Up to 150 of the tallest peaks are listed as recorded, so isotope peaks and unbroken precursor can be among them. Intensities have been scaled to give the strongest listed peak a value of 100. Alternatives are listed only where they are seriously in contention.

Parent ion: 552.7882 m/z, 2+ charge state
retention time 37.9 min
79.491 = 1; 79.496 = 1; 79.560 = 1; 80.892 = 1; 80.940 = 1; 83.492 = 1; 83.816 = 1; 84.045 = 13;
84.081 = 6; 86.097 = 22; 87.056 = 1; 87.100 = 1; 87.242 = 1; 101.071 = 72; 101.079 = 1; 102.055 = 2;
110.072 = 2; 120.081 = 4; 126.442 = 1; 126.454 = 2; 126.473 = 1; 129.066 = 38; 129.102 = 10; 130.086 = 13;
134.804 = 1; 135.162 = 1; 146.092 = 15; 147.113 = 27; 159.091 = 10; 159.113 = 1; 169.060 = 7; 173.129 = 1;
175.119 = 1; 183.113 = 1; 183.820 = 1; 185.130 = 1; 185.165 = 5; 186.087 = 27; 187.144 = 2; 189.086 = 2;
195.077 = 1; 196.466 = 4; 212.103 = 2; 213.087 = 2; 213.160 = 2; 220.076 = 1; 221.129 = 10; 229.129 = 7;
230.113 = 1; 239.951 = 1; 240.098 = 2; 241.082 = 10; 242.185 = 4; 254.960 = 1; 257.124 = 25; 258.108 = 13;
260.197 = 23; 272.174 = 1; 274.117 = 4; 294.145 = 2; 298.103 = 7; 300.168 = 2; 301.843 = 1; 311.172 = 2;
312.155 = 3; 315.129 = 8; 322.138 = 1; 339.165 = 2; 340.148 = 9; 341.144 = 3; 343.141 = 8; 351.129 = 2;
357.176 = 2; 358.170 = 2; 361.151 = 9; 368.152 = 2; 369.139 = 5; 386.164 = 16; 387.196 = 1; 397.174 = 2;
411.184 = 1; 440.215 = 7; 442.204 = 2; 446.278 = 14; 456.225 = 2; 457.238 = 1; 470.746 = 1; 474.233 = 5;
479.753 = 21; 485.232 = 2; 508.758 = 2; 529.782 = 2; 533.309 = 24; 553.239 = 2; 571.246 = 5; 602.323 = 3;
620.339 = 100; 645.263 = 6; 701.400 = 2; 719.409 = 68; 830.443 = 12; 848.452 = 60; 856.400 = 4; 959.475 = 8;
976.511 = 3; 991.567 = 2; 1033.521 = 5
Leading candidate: AGQEVSSWLK, confident, 99%
Mods: none
Elemental formula: C49H77N13O16
Bond coverage: 8 of 9
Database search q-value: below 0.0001
Protein match: Threonine synthase (SMACR_08873, A0A8S8ZFR0)
Position in protein: 398-407
Taxon: Sordaria macrospora
Neutral mass: 1103.562 Da
Termini: one end was not made by the enzyme
Explained peaks: 84.045 = Imm-E-H2O | 84.081 = Imm-K-NH3 | 86.097 = Imm-L/I | 87.100 = Imm-L/I 13C | 101.071 = a2 | 102.055 = Imm-E | 129.066 = b2 | 129.102 = y1-H2O | 130.086 = y1-NH3 | 147.113 = y1 | 159.091 = Imm-W | 186.087 = GQ internal | 229.129 = a3 | 230.113 = QE-CO internal | 240.098 = b3-NH3 | 242.185 = y2-H2O | 257.124 = b3 | 258.108 = QE internal | 260.197 = y2 | 272.174 = WL-CO internal | 274.117 = SW internal | 300.168 = WL internal | 315.129 = GQE internal | 339.165 = QEV-H2O internal | 343.141 = SSW-H2O internal | 357.176 = QEV internal | 358.170 = a4 | 361.151 = SSW internal | 368.152 = b4-H2O | 369.139 = b4-NH3 | 386.164 = b4 | 446.278 = y3 | 457.238 = a5 | 474.233 = SSWL internal | 479.753 = y8-H2O^2 | 485.232 = b5 | 508.758 = y9-NH3^2 | 533.309 = y4 | 602.323 = y5-H2O | 620.339 = y5 | 701.400 = y6-H2O | 719.409 = y6 | 830.443 = y7-H2O | 848.452 = y7 | 959.475 = y8-NH3 | 976.511 = y8

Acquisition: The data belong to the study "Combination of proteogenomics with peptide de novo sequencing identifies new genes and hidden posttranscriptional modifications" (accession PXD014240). Species: Sordaria macrospora. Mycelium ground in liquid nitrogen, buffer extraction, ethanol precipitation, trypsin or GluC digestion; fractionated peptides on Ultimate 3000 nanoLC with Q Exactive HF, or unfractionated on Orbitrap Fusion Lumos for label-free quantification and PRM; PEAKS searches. Sample conditions: strain: R19027 (wild type); genotype: wild type; genome: PRJNA391581; material: mycelium; time: 7 days; medium: BMM liquid medium; method: trypsin digestion, pH 8. Proteins were digested with trypsin.